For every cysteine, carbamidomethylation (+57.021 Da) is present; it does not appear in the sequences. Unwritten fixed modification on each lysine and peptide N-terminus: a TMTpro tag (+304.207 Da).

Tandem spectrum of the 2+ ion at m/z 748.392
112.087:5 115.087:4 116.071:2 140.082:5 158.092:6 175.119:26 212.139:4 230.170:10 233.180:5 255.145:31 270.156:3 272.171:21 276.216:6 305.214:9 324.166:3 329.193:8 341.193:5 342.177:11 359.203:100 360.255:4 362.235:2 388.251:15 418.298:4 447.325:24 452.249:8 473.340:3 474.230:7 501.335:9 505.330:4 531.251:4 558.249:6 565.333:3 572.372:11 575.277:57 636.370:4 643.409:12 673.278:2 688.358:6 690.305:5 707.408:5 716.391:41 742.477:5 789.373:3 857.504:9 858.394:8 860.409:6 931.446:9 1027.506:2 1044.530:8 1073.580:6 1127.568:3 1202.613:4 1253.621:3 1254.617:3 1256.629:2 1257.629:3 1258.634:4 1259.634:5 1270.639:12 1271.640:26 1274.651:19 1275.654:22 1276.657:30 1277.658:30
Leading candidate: M(ox)IAAVDTDSPR (0.99)
PTMs: oxidation on M1
Monoisotopic mass: 1494.7673 Da
Matched intensity: 60%
Bond coverage: 10 of 10
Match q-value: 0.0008
Species: Homo sapiens
Measured neutral mass: 1494.769 Da
Residues the ladder does not order: none
Ion assignments:
112.087 5 Imm-R-NH3
115.087 4 n/a
116.071 2 n/a
140.082 5 n/a
158.092 6 y1-NH3
175.119 26 y1
212.139 4 n/a
230.170 10 n/a
233.180 5 n/a
255.145 31 y2-NH3
270.156 3 n/a
272.171 21 y2
276.216 6 n/a
305.214 9 cleaved tag
324.166 3 n/a
329.193 8 n/a
341.193 5 y3-H2O
342.177 11 y3-NH3
359.203 100 y3
360.255 4 n/a
362.235 2 n/a
388.251 15 n/a
418.298 4 n/a
447.325 24 n/a
452.249 8 b1
473.340 3 n/a
474.230 7 y4
501.335 9 b2-CH4SO
505.330 4 n/a
531.251 4 n/a
558.249 6 y5-NH3
565.333 3 b2
572.372 11 b3-CH4SO
575.277 57 y5
636.370 4 b3
643.409 12 b4-CH4SO
673.278 2 y6-NH3
688.358 6 n/a
690.305 5 y6
707.408 5 b4
716.391 41 precursor-CH4SO(2+)
742.477 5 b5-CH4SO
789.373 3 y7
857.504 9 b6-CH4SO
858.394 8 n/a
860.409 6 y8
931.446 9 y9
1027.506 2 y10-NH3
1044.530 8 y10
1073.580 6 b8-CH4SO
1127.568 3 n/a
1202.613 4 n/a
1253.621 3 n/a
1254.617 3 n/a
1256.629 2 n/a
1257.629 3 n/a
1258.634 4 n/a
1259.634 5 n/a
1270.639 12 n/a
1271.640 26 n/a
1274.651 19 n/a
1275.654 22 n/a
1276.657 30 n/a
1277.658 30 n/a

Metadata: The analysed material came from Homo sapiens. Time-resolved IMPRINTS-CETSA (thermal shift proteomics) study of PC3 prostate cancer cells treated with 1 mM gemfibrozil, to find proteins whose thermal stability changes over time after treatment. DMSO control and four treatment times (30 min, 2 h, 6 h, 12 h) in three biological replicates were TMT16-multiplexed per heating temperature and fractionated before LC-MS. Enzyme: trypsin. The spectra come from Q Exactive, and fragmentation was by HCD.